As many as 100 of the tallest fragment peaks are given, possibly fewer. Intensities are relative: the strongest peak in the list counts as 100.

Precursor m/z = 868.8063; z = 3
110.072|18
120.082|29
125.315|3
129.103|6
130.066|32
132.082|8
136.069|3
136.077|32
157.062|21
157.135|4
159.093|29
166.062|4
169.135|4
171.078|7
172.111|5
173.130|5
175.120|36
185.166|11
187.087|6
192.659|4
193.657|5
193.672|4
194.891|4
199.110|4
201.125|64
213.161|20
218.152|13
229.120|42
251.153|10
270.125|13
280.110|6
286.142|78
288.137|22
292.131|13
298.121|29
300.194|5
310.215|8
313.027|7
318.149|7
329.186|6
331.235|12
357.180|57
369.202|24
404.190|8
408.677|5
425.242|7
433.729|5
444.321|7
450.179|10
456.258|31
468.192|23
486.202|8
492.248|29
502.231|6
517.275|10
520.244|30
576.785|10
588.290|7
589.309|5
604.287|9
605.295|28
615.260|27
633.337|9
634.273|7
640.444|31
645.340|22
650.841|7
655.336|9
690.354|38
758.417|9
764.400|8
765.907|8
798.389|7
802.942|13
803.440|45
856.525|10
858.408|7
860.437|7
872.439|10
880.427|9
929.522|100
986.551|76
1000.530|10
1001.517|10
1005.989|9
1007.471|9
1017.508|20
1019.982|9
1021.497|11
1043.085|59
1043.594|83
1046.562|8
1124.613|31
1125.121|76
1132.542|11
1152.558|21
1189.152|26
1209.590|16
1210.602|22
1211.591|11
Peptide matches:
1. DLGAYLNPRPPAPEAWSEPVLLAK (99%)
Modified residues: none
Theoretical neutral mass: 2603.3748 Da
Matched intensity: 50%
Bond coverage: 12 of 23
Source protein: Sialidase-2 (NEU2, Q9Y3R4)
Species: Homo sapiens
Measured neutral mass: 2603.397 Da
Order not fixed by the main ion series: D1-L2, P8-R9, P10-W16, S17-E18, P19-V20, A23-K24
Peak assignments: y(17)++ (929.522); y(19)++ M+1 (1043.594); b(3) (286.142); y(20)++ M+1 (1125.121); y(18)++ (986.551); a(2) (201.125); y(19)++ (1043.085); b(4) (357.180); b(2) (229.120); imm. Y (136.077); y(6) (640.444); y(20)++ (1124.613); b(5) (520.244); imm. W (159.093); a(5) (492.248); y(2) (218.152); internal GAY (292.131); y(15)++ (802.942); y(3) (331.235); b(9) (1000.530); y(8) (856.525); internal PVL (310.215); y(4) (444.321); y(1)-H2O (129.103); a(4) (329.186); b(5)-H2O (502.231); b(11)-NH3++ (589.309)

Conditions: The origin of the sample is Homo sapiens. The spectra were recorded with HCD fragmentation.